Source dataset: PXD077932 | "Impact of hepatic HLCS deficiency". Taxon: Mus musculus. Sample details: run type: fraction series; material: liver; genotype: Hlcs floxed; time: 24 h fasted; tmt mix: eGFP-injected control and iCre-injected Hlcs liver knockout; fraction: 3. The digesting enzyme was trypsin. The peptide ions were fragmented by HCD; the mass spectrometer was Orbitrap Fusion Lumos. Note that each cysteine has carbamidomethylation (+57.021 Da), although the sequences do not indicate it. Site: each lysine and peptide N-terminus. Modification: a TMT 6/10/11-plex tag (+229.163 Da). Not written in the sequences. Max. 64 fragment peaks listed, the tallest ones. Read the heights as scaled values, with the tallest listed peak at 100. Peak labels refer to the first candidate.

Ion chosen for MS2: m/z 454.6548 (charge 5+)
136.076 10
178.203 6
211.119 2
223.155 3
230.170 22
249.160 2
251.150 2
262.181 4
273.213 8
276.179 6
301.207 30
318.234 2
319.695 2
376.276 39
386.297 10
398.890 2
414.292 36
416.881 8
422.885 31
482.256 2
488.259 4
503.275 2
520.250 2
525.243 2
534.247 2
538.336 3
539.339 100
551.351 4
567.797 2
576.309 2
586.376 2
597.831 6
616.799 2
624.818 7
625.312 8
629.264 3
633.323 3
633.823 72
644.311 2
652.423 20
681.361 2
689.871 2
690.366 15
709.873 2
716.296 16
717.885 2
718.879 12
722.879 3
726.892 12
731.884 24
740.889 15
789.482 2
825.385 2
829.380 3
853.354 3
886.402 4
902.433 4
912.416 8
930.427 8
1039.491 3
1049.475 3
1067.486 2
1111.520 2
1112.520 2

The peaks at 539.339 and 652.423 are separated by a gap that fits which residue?
A residue mass of 113.084, that of leucine or isoleucine (L/I), matches the observed gap of 113.084.

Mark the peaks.
136.076 = immonium Y, 223.155 = internal IH-CO, 230.170 = intact tag, 251.150 = internal IH, 273.213 = a1, 276.179 = b3^2+, 301.207 = b1, 319.695 = b4^2+, 376.276 = y1, 386.297 = a2, 414.292 = b2, 422.885 = b9^3+, 503.275 = b7-NH3^2+, 539.339 = y2, 551.351 = b3, 567.797 = b8-NH3^2+, 576.309 = b8^2+, 624.818 = b9-H2O^2+, 625.312 = b9-NH3^2+, 633.823 = b9^2+, 652.423 = y3, 681.361 = b10-H2O^2+, 690.366 = b10^2+, 731.884 = b11-H2O^2+, 740.889 = b11^2+, 789.482 = y4

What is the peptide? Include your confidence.
AIHSNNREDITHIYK
Certainty: 0.99
Runners-up: none close